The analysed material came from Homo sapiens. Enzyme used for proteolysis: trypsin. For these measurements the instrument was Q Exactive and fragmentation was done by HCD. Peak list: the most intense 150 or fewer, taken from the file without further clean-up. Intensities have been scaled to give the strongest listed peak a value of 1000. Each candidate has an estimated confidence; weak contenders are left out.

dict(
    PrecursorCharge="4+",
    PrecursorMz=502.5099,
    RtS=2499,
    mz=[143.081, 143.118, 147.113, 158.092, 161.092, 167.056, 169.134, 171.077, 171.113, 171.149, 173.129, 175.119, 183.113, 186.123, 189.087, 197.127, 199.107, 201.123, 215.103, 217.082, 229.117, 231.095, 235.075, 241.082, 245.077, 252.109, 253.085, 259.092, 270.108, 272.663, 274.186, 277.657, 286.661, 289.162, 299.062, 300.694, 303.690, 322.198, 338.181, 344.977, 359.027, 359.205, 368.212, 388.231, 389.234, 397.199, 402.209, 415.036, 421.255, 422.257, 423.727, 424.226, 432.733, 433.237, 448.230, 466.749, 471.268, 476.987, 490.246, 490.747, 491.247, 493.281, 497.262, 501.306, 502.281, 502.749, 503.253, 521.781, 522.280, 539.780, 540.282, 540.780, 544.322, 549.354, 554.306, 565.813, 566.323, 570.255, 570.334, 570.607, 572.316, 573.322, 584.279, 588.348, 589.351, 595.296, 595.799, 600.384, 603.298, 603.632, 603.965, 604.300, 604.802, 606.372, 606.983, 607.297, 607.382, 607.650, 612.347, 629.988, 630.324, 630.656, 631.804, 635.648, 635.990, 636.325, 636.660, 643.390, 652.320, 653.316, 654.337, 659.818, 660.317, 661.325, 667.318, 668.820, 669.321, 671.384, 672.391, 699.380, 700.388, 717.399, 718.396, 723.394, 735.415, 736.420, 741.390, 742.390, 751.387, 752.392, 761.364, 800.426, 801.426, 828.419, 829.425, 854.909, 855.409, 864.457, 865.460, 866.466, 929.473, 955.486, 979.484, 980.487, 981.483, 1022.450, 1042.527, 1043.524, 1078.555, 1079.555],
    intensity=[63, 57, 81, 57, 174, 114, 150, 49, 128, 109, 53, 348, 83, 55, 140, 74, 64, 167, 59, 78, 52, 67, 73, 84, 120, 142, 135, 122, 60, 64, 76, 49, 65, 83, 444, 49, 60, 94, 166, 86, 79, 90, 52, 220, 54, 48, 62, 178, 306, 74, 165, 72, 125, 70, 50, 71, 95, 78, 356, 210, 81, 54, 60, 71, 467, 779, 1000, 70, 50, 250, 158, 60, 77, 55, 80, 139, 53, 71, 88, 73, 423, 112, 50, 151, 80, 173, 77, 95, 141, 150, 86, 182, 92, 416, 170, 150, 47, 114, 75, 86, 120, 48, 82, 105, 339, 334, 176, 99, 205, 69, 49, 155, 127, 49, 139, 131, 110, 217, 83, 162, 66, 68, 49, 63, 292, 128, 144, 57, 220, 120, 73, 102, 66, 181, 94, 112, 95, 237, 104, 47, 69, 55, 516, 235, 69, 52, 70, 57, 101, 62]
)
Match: TSGRVAVEEVDEEGKFVR
ID confidence: 99%
Calculated monoisotopic mass: 2006.0069 Da
Error: +1.8 ppm
Taxon: Homo sapiens
Order taken from the database: G3-R4, V5-A6
Annotated peaks:
143.118  internal VA-CO
158.092  y1-NH3
161.092  a2
171.077  b2-H2O
171.113  internal VA
175.119  y1
186.123  internal GK
189.087  b2
201.123  internal VE-CO
215.103  internal VD
217.082  internal DE-CO
229.117  internal VE
231.095  internal EE-CO
241.082  internal EE-H2O
245.077  internal DE
259.092  internal EE
274.186  y2
277.657  b6-H2O++
286.661  b6++
303.690  y5++
359.205  y6-H2O++
368.212  y6++
402.209  b4
421.255  y3
422.257  y3 isotope
423.727  y7-H2O++
424.226  y7-H2O++ isotope
432.733  y7++
433.237  y7++ isotope
490.246  y8++
490.747  y8++ isotope
491.247  y8++ 2nd isotope
539.780  y9++
540.282  y9++ isotope
540.780  y9++ 2nd isotope
544.322  a6
549.354  y4
554.306  b6-H2O
572.316  b6
573.322  b6 isotope
595.296  y10-H2O++
595.799  y10-H2O++ isotope
604.300  y10++
604.802  y10++ isotope
606.372  y5
606.983  y16+++
635.990  y17+++
636.325  y17+++ isotope
636.660  y17+++ 2nd isotope
643.390  a7
659.818  y11-H2O++
660.317  y11-H2O++ isotope
668.820  y11++
669.321  y11++ isotope
671.384  b7
672.391  b7 isotope
717.399  y6-H2O
718.396  y6-H2O isotope
735.415  y6
736.420  y6 isotope
800.426  b8
801.426  b8 isotope
864.457  y7
865.460  y7 isotope
866.466  y7 2nd isotope
929.473  b9
979.484  y8
980.487  y8 isotope
981.483  y8 2nd isotope
1078.555  y9
1079.555  y9 isotope